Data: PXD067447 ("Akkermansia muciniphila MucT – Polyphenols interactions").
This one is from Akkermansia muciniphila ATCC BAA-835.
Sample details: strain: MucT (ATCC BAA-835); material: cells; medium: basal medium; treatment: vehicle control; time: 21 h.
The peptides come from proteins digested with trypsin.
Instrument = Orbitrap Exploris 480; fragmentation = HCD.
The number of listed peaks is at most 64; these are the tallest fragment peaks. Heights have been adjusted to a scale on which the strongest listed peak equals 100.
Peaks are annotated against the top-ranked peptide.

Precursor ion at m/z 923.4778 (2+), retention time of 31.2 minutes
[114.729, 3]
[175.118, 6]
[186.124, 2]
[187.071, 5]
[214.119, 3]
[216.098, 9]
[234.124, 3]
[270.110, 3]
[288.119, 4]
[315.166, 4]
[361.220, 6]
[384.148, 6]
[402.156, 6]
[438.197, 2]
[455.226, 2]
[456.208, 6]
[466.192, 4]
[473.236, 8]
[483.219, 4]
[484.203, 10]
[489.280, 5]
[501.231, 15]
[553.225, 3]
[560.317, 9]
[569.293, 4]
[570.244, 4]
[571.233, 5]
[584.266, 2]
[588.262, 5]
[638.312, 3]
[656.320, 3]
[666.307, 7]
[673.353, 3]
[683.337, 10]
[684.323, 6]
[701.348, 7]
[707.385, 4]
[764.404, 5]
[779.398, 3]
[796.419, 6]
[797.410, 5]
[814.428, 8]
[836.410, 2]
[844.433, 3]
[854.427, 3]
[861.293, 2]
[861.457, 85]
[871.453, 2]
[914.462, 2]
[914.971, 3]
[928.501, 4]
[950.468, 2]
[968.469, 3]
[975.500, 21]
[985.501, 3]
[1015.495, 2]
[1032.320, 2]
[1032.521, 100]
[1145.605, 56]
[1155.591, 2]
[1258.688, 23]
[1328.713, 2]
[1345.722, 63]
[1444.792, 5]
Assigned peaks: y10 = 1032.52; y8 = 861.46; y13 = 1345.72; y11 = 1145.61; y12 = 1258.69; y9 = 975.50; b5 = 501.23; b5-NH3 = 484.20; b7-H2O = 683.34; TN internal = 216.10; y5 = 560.32; b8 = 814.43; a5 = 473.24; b7 = 701.35; b4-H2O = 384.15; b7-NH3 = 684.32; y3 = 361.22; y1 = 175.12; b8-H2O = 796.42; y14 = 1444.79; b2 = 187.07; y4 = 489.28; y7 = 764.40; b8-NH3 = 797.41; b6 = 588.26; b6-NH3 = 571.23; TNV internal = 315.17; b5-H2O = 483.22; y6 = 707.39; b3 = 288.12; y8-NH3 = 844.43; precursor-NH3^2+ = 914.97; NV internal = 214.12; b10-NH3 = 968.47; a7 = 673.35; b9-NH3 = 854.43; b3-H2O = 270.11; b10 = 985.50; y10-NH3 = 1015.50; NV-CO internal = 186.12; b9 = 871.45
Sequence: GETNVSLLGNPGFAQSVR
Probability: 99%
Molecular formula: C79H128N24O27
Calculated monoisotopic mass: 1844.9381 Da
Precursor mass error: +1.6 ppm
Intensity explained: 88%
Backbone bonds with an ion: 15 of 17
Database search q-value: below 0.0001
Measured neutral mass: 1844.941 Da
Order not fixed by the main ion series: G1-E2, S16-V17